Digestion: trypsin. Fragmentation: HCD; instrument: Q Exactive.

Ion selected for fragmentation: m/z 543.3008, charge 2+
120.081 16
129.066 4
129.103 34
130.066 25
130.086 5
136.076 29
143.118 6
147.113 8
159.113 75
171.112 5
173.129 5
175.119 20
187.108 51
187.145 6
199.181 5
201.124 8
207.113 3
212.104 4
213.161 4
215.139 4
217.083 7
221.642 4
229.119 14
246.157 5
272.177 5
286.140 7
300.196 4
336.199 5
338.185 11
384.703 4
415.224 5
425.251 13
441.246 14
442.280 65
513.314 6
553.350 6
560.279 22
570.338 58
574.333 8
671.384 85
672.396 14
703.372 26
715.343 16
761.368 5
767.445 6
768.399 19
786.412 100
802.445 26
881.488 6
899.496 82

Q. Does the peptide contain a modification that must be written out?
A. No, there is none to report.

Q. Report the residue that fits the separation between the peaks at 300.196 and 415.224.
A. Observed difference: 115.028. Matching residue: aspartate (D). Residue mass: 115.027.

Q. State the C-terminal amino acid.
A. Arginine, i.e. R.

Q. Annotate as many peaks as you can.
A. y1 +R at 175.12 | y4 +PGL at 442.28 | y5 +A at 513.31 | y6 +G at 570.34 | y7 +T at 671.38 | y7 2+ at 336.20 | y8 +D at 786.41 | y9 +L at 899.50 | b2 +SV at 187.11 | b3 +L at 300.20 | b4 +D at 415.22 | y4-NH3 at 425.25 | y8-H2O at 768.40 | y8-H2O 2+ at 384.70 | y9-H2O at 881.49 | y9-H2O 2+ at 441.25 | a2 at 159.11 | internal GA at 129.07 | internal GL-CO at 143.12 | internal GL at 171.11 | internal LD-CO at 201.12 | internal VL at 213.16 | internal DT at 217.08 | internal LD at 229.12

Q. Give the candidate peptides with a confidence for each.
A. SVLDTGAPGLR
Conf.: confident, 99%